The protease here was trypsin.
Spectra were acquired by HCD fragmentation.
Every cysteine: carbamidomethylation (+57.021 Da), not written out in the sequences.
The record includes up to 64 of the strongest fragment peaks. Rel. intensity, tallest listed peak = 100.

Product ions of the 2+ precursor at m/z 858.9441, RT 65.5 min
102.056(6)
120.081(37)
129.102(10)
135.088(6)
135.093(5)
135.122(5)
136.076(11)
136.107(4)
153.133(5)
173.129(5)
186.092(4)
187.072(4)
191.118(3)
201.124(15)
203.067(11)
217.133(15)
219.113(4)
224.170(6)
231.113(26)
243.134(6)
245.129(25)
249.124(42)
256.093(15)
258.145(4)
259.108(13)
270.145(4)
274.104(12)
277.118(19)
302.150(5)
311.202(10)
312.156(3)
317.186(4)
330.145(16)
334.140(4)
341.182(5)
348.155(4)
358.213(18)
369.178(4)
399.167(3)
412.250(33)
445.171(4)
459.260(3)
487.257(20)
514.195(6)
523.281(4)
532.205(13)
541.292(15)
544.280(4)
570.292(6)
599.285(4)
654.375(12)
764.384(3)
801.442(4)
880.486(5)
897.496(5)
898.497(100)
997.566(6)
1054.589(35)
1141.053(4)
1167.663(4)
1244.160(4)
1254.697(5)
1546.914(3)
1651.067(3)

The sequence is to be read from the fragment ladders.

Precursor record: m/z 858.9441 | charge 2+ | neutral mass 1715.874 Da.

y ladder, read from the C-terminal end, beginning with water plus a proton (19.018):
y1 153.133: +134.115 = K(+6.02)
y2 224.170: +71.037 = A
y3 311.202: +87.032 = S
y4 412.250: +101.048 = T
y5 541.292: +129.042 = E
y6 654.375: +113.083 = L/I
y7 801.442: +147.067 = F
y8 898.497: +97.055 = P
y9 997.566: +99.069 = V
y10 1054.589: +57.023 = G
y11 1167.663: +113.074 = L/I
y12 1254.697: +87.034 = S
From the last y ion up to MH+: 462.18 = a gap, left open

Start at 1.007 (a proton) and follow the b series from the N-terminus:
b2 277.118: +276.111 = a gap that fits E + F (order open)
b3 348.155: +71.037 = A

The complement of y 1254.697 lies 115.04 from b 348.155: D

Putting the steps together: {276.111}ADSLGVPFLETSAK[Label:13C(6)]. This is not a full sequence. Mass does not tell L from I, so L stands for either.

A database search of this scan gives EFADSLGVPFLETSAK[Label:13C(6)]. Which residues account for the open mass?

- EF: calculated 276.111, observed 276.111
The whole peptide comes to 1715.871 Da, against 1715.874 measured.

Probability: 0.99
Matched peaks:
898.497	y(8)+
249.124	a(2)+
120.081	F immonium
1054.589	y(10)+
412.250	y(4)+
245.129	internal PF
487.257	internal PFLE
277.118	b(2)+
358.213	internal PFL
330.145	b(3)-H2O+
217.133	internal PF-CO
541.292	y(5)+
256.093	internal ADS-H2O
201.124	internal SL
532.205	b(5)-H2O+
259.108	b(2)-H2O+
654.375	y(6)+
274.104	internal ADS
203.067	internal DS
311.202	y(3)+
224.170	y(2)+
243.134	internal LE
102.056	a(1)+
997.566	y(9)+
173.129	internal SL-CO
1254.697	y(12)+
135.122	y(1)-H2O+
153.133	y(1)+
880.486	y(8)-H2O+
523.281	y(5)-H2O+
1167.663	y(11)+
258.145	internal SLG
801.442	y(7)+
445.171	b(4)-H2O+
187.072	internal AD
348.155	b(3)+
334.140	internal FAD
219.113	internal FA
136.107	y(1)-NH3+
191.118	internal FA-CO